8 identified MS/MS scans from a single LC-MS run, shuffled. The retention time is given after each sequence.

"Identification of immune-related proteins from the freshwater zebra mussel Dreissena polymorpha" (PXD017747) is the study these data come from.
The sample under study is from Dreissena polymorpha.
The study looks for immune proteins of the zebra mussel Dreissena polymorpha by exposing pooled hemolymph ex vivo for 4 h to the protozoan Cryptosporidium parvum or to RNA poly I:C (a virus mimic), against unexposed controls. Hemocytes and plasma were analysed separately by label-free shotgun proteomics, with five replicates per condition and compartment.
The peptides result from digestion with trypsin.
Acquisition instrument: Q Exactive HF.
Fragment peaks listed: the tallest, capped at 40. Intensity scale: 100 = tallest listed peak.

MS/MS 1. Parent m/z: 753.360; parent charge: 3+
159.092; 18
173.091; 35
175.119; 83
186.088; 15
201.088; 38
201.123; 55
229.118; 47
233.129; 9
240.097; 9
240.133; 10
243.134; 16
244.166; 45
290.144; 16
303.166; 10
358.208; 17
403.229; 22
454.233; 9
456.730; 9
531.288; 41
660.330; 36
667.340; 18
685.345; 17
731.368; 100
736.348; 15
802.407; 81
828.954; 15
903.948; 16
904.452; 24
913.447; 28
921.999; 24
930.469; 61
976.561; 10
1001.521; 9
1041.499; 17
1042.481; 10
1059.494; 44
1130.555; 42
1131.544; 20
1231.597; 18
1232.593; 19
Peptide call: EALEKNPNMTAEQAAEQLDR
Match confidence: very high, 99%
Fragment matches:
ion	m/z
y6	731.368
y1	175.119
y7	802.407
y8	930.469
int LD-CO	201.123
int LD	229.118
y9	1059.494
y10	1130.555
y4	531.288
b2	201.088
y5	660.330
a2	173.091
y8-NH3	913.447
y3	403.229
y11 M+1	1232.593
b6-H2O	667.340
y11	1231.597
y9-H2O	1041.499
b6	685.345
int LE	243.134
y2	290.144
b19++	1042.481
y8-H2O++	456.730
Retention time: 51.0 min

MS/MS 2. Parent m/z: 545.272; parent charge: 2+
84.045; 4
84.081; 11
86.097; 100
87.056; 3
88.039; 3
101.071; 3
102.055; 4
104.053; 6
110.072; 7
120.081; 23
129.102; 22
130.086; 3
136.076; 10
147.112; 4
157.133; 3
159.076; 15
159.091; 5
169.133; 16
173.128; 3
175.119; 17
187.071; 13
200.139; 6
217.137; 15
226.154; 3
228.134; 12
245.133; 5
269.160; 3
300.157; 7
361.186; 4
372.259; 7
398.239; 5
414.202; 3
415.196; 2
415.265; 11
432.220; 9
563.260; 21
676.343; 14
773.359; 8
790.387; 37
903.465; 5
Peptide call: DAINLMQER
Match confidence: very high, 99%
Fragment matches:
ion	m/z
Imm-L/I	86.097
y6	790.387
y4	563.260
y1	175.119
int LM-CO	217.137
a2	159.076
y5	676.343
b2	187.071
int IN	228.134
y3	432.220
y6-NH3	773.359
b3	300.157
Imm-M	104.053
int IN-CO	200.139
int LM	245.133
y7	903.465
Imm-E	102.055
Imm-E-H2O	84.045
b4	414.202
Imm-N	87.056
a1	88.039
Imm-Q	101.071
y3-NH3	415.196
Retention time: 54.4 min

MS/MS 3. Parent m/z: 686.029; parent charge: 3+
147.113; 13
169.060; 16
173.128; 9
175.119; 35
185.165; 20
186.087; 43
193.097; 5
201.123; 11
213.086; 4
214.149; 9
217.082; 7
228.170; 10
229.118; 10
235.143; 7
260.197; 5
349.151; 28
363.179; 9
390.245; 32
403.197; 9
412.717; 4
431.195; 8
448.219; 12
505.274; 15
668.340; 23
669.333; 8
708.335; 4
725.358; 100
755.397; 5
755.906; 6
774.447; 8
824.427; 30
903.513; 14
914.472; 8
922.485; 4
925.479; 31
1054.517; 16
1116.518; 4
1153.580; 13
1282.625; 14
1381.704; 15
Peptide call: ANYVVKVEVETVGYDSKR
Match confidence: very high, 99%
Fragment matches:
ion	m/z
y6	725.358
b2	186.087
y1	175.119
y3	390.245
y8	925.479
y7	824.427
b3	349.151
y5	668.340
y9	1054.517
b2-NH3	169.060
y12	1381.704
y4	505.274
y11	1282.625
y10	1153.580
b4	448.219
int TV	201.123
int VK	228.170
int VE	229.118
int TV-CO	173.128
y6++	363.179
b4-NH3	431.195
b7	774.447
y13++ M+1	755.906
y13++	755.397
y6-NH3	708.335
y7++	412.717
Retention time: 49.4 min

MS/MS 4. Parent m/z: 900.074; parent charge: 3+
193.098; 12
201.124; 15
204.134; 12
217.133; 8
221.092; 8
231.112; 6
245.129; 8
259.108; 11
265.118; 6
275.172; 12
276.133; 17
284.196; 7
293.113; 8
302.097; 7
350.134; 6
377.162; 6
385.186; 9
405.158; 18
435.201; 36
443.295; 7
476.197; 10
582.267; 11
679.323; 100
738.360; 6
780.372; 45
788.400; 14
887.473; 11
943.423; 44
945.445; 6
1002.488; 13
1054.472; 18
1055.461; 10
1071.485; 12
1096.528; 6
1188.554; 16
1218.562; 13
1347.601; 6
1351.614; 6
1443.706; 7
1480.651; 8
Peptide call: VALSC[Carbamidomethyl]KEVDEGYEFQYTPFC[Carbamidomethyl]AGK
Match confidence: very high, 99%
Fragment matches:
ion	m/z
y6	679.323
y7	780.372
y8	943.423
y4	435.201
y9-NH3	1054.472
int PFC[Carbamidomethyl]	405.158
int FQ	276.133
b11	1188.554
int LS	201.124
b7	788.400
y10	1218.562
b9	1002.488
y2	204.134
y3	275.172
int GY-CO	193.098
y9	1071.485
b8	887.473
y5	582.267
int PFC[Carbamidomethyl]A	476.197
int YE	293.113
int PF-CO	217.133
int GY	221.092
b13	1480.651
int PF	245.129
b3	284.196
int DEG	302.097
y11	1347.601
int YT	265.118
b12	1351.614
int EGY	350.134
Retention time: 69.8 min

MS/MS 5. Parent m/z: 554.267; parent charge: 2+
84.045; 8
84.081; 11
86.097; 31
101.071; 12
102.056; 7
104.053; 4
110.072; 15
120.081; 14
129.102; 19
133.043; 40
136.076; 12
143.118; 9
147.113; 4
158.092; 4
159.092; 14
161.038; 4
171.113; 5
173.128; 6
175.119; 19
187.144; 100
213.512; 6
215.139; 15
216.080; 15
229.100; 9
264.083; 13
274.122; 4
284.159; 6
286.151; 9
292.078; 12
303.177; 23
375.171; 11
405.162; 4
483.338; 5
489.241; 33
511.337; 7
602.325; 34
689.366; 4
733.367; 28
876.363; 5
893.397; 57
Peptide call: TLC[Carbamidomethyl]MIGEQR
Match confidence: very high, 99%
Fragment matches:
ion	m/z
a2	187.144
y7	893.397
Imm-C(cam)	133.043
y5	602.325
y4	489.241
Imm-L/I	86.097
y6	733.367
y2	303.177
y1	175.119
b2	215.139
int C[Carbamidomethyl]M-CO	264.083
int C[Carbamidomethyl]M	292.078
Imm-Q	101.071
b3	375.171
int IG-CO	143.118
y2-NH3	286.151
Imm-E-H2O	84.045
Imm-E	102.056
y7-NH3	876.363
int IG	171.113
y1-NH3	158.092
int LC[Carbamidomethyl]	274.122
int LC[Carbamidomethyl]M	405.162
Imm-M	104.053
Retention time: 43.5 min

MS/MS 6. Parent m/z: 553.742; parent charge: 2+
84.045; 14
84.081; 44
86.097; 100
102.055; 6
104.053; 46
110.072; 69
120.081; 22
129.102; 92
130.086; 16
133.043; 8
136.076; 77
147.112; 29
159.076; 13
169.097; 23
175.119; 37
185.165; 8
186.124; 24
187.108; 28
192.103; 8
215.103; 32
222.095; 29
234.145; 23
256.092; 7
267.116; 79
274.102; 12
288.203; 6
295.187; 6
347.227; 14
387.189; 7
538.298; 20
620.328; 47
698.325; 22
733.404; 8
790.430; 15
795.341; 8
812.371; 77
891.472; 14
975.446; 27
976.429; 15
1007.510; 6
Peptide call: MYNC[Carbamidomethyl]SYLR
Match confidence: very high, 99%
Fragment matches:
ion	m/z
Imm-L/I	86.097
a2	267.116
Imm-Y	136.076
y6	812.371
Imm-M	104.053
y1	175.119
y5	698.325
y4	538.298
Imm-C(cam)	133.043
y6-NH3	795.341
y2	288.203
Probably mixed in: VDTGLGTDISK, 2+, precursor 553.29. Ions: y1 147.112, b2 215.103, y2 234.145, y3 347.227, y6 620.328, y7 733.404, y8 790.430, y9 891.472
Retention time: 41.2 min

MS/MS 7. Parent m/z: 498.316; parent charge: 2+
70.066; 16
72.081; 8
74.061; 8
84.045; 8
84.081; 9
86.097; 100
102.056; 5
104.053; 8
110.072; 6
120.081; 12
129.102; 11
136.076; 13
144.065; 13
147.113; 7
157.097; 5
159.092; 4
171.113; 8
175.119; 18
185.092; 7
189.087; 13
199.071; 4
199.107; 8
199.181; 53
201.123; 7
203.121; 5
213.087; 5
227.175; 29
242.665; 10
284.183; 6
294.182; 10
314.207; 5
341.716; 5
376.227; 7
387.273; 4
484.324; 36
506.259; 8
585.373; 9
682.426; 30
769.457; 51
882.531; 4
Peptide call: LLSPTPVLR
Match confidence: very high, 99%
Fragment matches:
ion	m/z
Imm-L/I	86.097
a2	199.181
y7	769.457
y4	484.324
y6	682.426
b2	227.175
y1	175.119
Imm-P	70.066
y4++	242.665
y5	585.373
Imm-V	72.081
int PT-CO	171.113
int PT	199.107
Imm-T	74.061
y7-H2O++	376.227
int SP	185.092
int LS	201.123
y5-H2O++	284.183
int SP-CO	157.097
b3	314.207
y6++	341.716
y3	387.273
Retention time: 55.0 min

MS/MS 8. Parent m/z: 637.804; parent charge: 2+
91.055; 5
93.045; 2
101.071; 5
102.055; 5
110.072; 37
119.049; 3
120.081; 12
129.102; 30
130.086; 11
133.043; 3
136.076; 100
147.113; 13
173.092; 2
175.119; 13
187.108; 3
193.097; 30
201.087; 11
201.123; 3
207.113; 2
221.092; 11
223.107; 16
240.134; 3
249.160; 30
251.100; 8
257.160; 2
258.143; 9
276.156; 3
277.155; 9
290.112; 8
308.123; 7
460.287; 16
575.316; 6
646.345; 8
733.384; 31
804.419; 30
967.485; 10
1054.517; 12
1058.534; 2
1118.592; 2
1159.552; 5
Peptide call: GYSYASADSVVR
Match confidence: very high, 99%
Fragment matches:
ion	m/z
Imm-Y	136.076
y7	733.384
a2	193.097
y8	804.419
int YS-CO	223.107
y4	460.287
y1	175.119
y10	1054.517
b2	221.092
y9	967.485
int YS	251.100
b3-H2O	290.112
y6	646.345
b3	308.123
y5	575.316
int SV	187.108
y2-NH3	257.160
Retention time: 44.3 min